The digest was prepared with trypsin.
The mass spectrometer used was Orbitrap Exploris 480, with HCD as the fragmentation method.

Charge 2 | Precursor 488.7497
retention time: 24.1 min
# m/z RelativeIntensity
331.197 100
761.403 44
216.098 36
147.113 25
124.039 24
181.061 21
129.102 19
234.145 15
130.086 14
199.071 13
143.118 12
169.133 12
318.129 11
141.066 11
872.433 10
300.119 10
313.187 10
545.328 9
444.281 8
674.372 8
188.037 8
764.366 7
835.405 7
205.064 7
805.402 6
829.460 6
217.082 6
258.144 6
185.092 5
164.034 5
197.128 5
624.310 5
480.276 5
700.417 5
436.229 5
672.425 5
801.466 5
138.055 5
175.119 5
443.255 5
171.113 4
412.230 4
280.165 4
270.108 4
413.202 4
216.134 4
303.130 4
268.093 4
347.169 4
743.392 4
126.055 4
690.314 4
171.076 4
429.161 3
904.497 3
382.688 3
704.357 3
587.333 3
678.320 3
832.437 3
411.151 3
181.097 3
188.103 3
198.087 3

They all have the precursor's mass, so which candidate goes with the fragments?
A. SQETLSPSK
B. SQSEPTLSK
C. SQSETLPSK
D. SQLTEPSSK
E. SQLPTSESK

Chosen: C (SQSETLPSK). Matches (b and y ions) = 5 for A, 7 for B, 9 for C, 4 for D and 4 for E.

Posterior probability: 99%
Explained peaks:
y1-H2O 129.10
y1-NH3 130.09
y1 147.11
int. PS 185.09
a2 188.10
b2-H2O 198.09
b2-NH3 199.07
b2 216.10
y2-H2O 216.13
int. SE 217.08
y2 234.15
int. SET-H2O 300.12
b3 303.13
y3-H2O 313.19
int. SET 318.13
y3 331.20
y8-H2O^2+ 436.23
y4 444.28
y5 545.33
y6 674.37
y7-H2O 743.39
y7 761.40
y8-NH3 872.43